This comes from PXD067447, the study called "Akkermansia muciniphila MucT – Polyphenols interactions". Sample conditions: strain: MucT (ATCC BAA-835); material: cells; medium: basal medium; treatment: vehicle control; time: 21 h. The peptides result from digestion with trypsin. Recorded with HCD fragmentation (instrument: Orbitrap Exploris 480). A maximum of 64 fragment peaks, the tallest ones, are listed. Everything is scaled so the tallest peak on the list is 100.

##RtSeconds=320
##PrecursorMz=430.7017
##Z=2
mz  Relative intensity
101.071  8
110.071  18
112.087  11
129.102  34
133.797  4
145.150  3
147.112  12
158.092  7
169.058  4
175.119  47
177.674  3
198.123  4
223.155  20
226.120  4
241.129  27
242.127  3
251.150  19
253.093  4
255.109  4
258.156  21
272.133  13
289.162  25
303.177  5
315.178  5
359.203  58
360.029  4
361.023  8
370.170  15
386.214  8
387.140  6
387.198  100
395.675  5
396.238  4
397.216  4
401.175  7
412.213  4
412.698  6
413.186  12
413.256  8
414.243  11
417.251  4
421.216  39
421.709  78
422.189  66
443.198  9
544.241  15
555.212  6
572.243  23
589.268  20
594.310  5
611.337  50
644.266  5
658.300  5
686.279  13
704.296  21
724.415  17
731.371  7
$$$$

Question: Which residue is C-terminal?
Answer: R, arginine.

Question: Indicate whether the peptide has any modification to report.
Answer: Negative.

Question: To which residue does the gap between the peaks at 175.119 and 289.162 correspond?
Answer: It works out to 114.043, which fits asparagine (N) (residue mass 114.043).

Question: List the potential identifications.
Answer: RDGNENR
Assignment confidence: 0.99

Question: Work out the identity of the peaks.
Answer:
imm R-NH3: 112.087
y1-NH3: 158.092
y1: 175.119
b2-NH3: 255.109
b2: 272.133
y2: 289.162
y3-NH3: 401.175
p-NH3^2: 422.189
b4: 443.198
b5-NH3: 555.212
b5: 572.243
y5: 589.268
b6: 686.279
y6: 704.296

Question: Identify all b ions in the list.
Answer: b2, b4, b5 and b6.

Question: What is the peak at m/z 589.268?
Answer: At m/z 589.268 the ion is y5, which denotes the last 5 residues (GNENR), charge 1+.

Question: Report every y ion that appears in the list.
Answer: y1, y2, y5 and y6.

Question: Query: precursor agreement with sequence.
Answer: The deviation from the calculated m/z of 430.7021 is -0.9 ppm.